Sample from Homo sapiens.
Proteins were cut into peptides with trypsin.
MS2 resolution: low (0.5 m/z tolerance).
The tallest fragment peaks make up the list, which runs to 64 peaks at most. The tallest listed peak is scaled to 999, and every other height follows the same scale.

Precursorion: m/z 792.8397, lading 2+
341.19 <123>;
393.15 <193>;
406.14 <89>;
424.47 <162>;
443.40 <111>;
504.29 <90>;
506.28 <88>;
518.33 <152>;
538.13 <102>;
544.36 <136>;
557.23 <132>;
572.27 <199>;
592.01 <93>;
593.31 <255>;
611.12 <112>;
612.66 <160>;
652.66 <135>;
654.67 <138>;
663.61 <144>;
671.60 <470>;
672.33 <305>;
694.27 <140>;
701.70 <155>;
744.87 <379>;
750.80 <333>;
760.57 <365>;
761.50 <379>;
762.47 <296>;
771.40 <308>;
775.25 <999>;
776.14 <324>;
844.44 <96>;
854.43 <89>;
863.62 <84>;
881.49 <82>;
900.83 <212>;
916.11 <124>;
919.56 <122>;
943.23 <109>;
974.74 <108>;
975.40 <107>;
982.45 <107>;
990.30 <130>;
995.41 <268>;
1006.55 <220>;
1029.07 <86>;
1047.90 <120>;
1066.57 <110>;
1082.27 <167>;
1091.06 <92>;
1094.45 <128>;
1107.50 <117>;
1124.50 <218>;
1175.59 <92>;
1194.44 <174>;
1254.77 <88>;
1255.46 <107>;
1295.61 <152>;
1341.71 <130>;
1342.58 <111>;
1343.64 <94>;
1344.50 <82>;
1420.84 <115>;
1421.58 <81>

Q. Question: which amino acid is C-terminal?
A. K = lysine.

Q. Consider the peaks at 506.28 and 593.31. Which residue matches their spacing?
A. Observed 87.03, residue mass 87.03, matched to serine (S).

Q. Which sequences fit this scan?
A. ELSMENQC[+57.0215]SLDMK (prob. 99%)

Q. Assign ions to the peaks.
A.
y11 2+ 671.60
y8 995.41
y5 593.31
y9 1124.50
b5-H2O 572.27
y3 393.15
y10 1255.46
b8-NH3 975.40
y4 506.28
y7 881.49
b12-NH3 1421.58

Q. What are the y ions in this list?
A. y3, y4, y5, y7, y8, y9, y10 and y11.

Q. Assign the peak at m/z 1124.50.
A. The m/z 1124.50 peak is y9, meaning the last 9 residues (ENQCSLDMK), charge 1+.